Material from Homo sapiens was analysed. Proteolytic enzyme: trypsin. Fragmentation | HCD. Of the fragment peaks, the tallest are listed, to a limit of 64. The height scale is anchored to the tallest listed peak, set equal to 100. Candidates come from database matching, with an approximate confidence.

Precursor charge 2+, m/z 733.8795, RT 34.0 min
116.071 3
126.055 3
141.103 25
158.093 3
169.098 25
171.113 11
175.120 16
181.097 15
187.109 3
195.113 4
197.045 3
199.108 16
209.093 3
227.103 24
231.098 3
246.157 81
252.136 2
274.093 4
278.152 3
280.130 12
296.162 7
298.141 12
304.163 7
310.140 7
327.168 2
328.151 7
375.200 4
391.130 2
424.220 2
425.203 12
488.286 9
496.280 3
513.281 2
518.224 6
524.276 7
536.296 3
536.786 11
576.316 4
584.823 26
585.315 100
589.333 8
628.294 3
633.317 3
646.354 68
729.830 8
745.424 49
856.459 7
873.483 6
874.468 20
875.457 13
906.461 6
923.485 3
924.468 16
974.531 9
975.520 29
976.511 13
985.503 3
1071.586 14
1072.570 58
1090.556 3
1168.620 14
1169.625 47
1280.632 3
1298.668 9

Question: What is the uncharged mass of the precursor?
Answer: In daltons, 1465.744, from (m/z − 1.00728) × 2.

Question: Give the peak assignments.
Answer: a2 (141.103); y1-NH3 (158.093); b2 (169.098); int PT-CO (171.113); y1 (175.120); int PT-H2O (181.097); int PP (195.113); int PT (199.108); int PE-H2O (209.093); int PE (227.103); int TQ[+0.9840] (231.098); y2 (246.157); int PPT-H2O (278.152); b3-H2O (280.130); int PPT (296.162); b3 (298.141); int PTQ[+0.9840]-H2O (310.140); int PTQ[+0.9840] (328.151); y3 (375.200); int EPPT (425.203); y4 (488.286); int PPTQ[+0.9840]V (524.276); y10^2 (536.786); y11^2 (585.315); y5 (589.333); y6 (646.354); y7 (745.424); y8-H2O (856.459); y8 (874.468); y9 (975.520); y10 (1072.570); y11 (1169.625); y12 (1298.668)

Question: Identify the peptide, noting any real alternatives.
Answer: APEPPTQ[+0.9840]VGTLEAR [almost certain, 99%]

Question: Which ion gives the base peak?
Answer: The ion at m/z 585.315 is y11^2, corresponding to the last 11 residues (PPTQVGTLEAR), charge 2+.

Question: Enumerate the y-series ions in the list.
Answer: y1, y2, y3, y4, y5, y6, y7, y8, y9, y10, y11 and y12.